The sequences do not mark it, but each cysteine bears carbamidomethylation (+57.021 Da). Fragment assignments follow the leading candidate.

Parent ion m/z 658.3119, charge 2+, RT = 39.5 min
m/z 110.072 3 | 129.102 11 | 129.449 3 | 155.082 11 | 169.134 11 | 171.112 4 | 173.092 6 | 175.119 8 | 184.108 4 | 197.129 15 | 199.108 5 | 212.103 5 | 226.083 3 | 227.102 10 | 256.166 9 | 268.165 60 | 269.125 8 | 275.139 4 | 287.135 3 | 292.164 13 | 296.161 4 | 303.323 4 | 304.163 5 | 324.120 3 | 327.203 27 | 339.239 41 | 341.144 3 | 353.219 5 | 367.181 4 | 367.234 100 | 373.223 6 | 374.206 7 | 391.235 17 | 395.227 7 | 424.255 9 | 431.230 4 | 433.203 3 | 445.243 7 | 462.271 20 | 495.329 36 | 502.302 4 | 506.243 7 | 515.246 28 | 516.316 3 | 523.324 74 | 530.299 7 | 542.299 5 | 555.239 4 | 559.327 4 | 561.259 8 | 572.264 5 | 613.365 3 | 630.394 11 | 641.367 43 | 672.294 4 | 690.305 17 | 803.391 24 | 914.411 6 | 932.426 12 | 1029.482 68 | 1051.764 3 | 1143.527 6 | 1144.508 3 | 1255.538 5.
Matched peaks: 175.119 (y1); 304.163 (y2); 433.203 (y3); 561.259 (y4); 690.305 (y5); 803.391 (y6); 932.426 (y7); 1029.482 (y8); 515.246 (y8++); 1143.527 (y9); 572.264 (y9++); 173.092 (b2); 287.135 (b3); 672.294 (y5-H2O); 914.411 (y7-H2O); 506.243 (y8-H2O++); 155.082 (b2-H2O); 269.125 (b3-H2O); 341.144 (NPE internal)
Possible identities:
1) ATNPEIEQEER (confidence 99%)
Modified residues: none
Mass error: +3.1 ppm
Bond coverage: 9 of 10
Measured neutral mass: 1314.609 Da
Stretches of unproven order: A1-T2

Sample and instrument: Proteins were cut into peptides with trypsin. Fragmented by HCD.